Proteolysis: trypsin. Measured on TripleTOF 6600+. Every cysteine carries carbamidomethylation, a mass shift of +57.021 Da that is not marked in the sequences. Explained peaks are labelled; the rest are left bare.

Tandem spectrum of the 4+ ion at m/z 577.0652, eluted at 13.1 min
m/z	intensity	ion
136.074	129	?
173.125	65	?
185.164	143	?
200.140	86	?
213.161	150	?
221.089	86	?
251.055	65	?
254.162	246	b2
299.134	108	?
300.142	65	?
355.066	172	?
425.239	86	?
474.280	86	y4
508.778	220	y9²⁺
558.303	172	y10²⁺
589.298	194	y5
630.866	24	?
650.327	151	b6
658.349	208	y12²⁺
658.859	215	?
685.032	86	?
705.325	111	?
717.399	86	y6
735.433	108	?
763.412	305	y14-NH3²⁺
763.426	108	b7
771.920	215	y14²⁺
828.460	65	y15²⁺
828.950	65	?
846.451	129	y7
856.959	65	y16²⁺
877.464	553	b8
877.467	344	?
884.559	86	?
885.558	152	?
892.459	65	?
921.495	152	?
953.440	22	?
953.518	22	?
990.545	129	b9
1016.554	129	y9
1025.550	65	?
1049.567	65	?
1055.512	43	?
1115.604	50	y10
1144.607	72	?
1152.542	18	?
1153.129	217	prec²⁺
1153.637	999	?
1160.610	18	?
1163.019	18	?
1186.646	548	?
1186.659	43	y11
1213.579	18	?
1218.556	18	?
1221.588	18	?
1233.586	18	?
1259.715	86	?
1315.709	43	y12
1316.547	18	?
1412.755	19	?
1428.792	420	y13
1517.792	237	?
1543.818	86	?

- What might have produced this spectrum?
  #1 RPHTTGLNLEAVGLEKDNKGR - 99%

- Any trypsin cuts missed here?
  2: after K16 and K19.

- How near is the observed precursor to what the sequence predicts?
  Error +0.8 ppm vs. calculated m/z 577.0647.

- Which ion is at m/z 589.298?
  The identity of the m/z 589.298 peak is y5: the last 5 residues (DNKGR), charge 1+.

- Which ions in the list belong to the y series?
  y4, y5, y6, y7, y9, y10, y11, y12, y13, y14, y15 and y16.